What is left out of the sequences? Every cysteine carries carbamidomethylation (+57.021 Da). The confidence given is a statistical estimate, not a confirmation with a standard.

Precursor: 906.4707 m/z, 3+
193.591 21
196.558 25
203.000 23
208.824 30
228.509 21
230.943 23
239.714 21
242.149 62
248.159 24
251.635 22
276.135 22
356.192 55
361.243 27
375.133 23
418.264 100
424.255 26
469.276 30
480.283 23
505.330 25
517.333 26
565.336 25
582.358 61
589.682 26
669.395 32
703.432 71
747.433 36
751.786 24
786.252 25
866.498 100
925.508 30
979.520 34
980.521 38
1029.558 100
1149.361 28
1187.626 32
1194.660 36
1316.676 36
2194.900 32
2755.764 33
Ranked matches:
#1 LQNLLSQQFTDLESAYYSVVGLTK	0.99
Formula: C123H193N29O40
Error: -2.1 ppm
Matched intensity: 58%
Cleavages seen: 15 of 23
Protein match: Dolichyl-diphosphooligosaccharide--protein glycosyltransferase subunit 2 (RPN2, A0A671Z421)
Neutral mass: 2716.390 Da
Stretches of unproven order: L1-Q2, F9-L12, S14-A15, S18-V19, T23-K24
Peaks accounted for:
193.591 21 ?
196.558 25 ?
203.000 23 ?
208.824 30 ?
228.509 21 ?
230.943 23 ?
239.714 21 ?
242.149 62 b2
248.159 24 y2
251.635 22 ?
276.135 22 QF internal
356.192 55 b3
361.243 27 y3
375.133 23 ?
418.264 100 y4
424.255 26 ?
469.276 30 b4
480.283 23 ?
505.330 25 ?
517.333 26 y5
565.336 25 b5-NH3
582.358 61 b5
589.682 26 ?
669.395 32 b6
703.432 71 y7
747.433 36 ?
751.786 24 ?
786.252 25 ?
866.498 100 y8
925.508 30 b8
979.520 34 ?
980.521 38 ?
1029.558 100 y9
1149.361 28 ?
1187.626 32 y11
1194.660 36 ?
1316.676 36 y12
2194.900 32 ?
2755.764 33 ?

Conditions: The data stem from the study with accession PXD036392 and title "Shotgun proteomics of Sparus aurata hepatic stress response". The sample under study is from Sparus aurata. The sample: material: liver; trial: overcrowding; time: 54 days. The digestion used trypsin. Acquired on Q Exactive.